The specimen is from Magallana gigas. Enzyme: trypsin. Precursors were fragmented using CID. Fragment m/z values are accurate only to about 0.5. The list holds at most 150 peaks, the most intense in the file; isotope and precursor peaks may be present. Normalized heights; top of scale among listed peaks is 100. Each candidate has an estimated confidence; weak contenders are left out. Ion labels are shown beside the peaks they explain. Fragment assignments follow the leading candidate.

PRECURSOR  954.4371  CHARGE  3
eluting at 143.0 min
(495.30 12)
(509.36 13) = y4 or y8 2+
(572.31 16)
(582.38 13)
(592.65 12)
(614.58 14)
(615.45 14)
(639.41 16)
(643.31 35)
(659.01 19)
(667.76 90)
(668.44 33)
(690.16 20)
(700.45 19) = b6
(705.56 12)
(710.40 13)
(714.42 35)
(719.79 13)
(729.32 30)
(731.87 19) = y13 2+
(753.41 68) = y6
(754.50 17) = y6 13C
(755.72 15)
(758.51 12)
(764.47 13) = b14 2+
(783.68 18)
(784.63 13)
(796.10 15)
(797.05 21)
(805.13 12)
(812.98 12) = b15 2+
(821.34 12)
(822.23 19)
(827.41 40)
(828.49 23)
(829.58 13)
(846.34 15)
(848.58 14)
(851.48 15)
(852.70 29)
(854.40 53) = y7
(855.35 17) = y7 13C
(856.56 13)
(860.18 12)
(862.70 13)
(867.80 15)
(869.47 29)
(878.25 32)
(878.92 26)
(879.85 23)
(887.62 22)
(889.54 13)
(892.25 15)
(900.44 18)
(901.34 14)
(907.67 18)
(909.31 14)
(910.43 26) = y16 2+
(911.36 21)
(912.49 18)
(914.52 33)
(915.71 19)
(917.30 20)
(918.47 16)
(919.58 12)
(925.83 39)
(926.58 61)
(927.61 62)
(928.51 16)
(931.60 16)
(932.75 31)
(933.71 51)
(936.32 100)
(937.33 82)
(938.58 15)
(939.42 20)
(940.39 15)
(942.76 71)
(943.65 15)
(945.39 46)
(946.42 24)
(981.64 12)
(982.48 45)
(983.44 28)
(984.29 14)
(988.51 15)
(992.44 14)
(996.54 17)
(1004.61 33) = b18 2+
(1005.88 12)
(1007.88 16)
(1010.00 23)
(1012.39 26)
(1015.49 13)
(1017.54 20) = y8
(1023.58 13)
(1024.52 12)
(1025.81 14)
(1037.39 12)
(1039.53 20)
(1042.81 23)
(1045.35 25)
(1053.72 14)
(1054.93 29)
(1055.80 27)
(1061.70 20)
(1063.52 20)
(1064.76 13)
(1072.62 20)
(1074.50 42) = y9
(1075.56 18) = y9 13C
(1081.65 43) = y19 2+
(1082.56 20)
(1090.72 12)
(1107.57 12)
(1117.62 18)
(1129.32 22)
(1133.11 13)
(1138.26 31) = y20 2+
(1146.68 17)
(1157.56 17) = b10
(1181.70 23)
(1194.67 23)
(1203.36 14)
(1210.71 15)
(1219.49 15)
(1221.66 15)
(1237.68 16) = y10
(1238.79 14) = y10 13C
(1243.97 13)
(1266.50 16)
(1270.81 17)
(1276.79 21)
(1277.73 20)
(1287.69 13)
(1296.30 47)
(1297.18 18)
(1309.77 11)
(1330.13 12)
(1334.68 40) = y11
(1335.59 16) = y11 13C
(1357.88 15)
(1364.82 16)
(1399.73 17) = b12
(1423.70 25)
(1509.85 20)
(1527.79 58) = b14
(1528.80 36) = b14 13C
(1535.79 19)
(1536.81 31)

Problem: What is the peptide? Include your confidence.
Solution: TDLQELNDLDLEGAPYGYTPFC(cam)SSR 0.99

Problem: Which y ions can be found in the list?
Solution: y6, y7, y8, y9, y10, y11, y13, y16, y19 and y20.

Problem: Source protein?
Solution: UDP-glucose:glycoprotein glucosyltransferase 1 (A0A8W8IXA6), residues 1339 to 1363; number of other genes with the same peptide: 1.